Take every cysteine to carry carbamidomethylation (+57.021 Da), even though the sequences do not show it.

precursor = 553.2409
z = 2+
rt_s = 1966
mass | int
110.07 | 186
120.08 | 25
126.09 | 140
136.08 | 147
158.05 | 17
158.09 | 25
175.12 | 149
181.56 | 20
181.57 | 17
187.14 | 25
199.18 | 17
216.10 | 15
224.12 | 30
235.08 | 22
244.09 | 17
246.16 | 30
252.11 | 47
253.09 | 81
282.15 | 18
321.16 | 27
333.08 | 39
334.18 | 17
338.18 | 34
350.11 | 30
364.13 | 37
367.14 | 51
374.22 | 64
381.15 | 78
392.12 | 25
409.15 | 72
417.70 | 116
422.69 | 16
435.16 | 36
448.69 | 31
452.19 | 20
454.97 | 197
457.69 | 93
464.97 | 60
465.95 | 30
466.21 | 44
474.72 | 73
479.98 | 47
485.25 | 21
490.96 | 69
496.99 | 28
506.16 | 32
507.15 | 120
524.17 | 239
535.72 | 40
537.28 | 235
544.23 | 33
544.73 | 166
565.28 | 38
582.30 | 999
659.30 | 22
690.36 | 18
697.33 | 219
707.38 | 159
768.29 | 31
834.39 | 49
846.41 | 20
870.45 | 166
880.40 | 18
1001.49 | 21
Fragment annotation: {"175.12": "y1+ +R", "338.18": "y2+ +Y", "485.25": "y3+ +F", "582.30": "y4+ +P", "697.33": "y5+ +D", "834.39": "y6+ +H", "417.70": "y6++", "474.72": "y7++ +N", "158.05": "b1+ +[Acetyl]-D", "409.15": "b3+ +NH", "524.17": "b4+ +D", "768.29": "b6+ +PF", "158.09": "y1-NH3+", "321.16": "y2-NH3+", "565.28": "y4-NH3+", "466.21": "y7-NH3++", "392.12": "b3-NH3+", "506.16": "b4-H2O+", "507.15": "b4-NH3+", "244.09": "a2+", "381.15": "a3+", "544.23": "prec-H2O++", "544.73": "prec-NH3++", "224.12": "int. NH-CO", "252.11": "int. NH", "253.09": "int. HD", "367.14": "int. NHD", "110.07": "Imm-H", "120.08": "Imm-F", "136.08": "Imm-Y"}
Potential peptides:
1) [Acetyl]-DNHDPFYR [strong]
Chemical formula: C49H64N14O16; Calculated mass: 1104.4625 Da; Matched intensity: 64%; Bond coverage: 7 of 7; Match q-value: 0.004; Protein match: Eukaryotic translation initiation factor 5 (TIF5, P38431); Position in protein: 8-15; Species: Saccharomyces cerevisiae; Neutral mass: 1104.467 Da; Residues the ladder does not order: none

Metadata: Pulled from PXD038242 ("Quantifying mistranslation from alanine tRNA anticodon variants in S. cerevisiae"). The sample material stems from Saccharomyces cerevisiae. Recorded for this sample: material: cells; medium: medium lacking leucine and uracil. The proteins were cleaved with trypsin. Fragment spectra were generated by HCD and measured on Orbitrap Eclipse.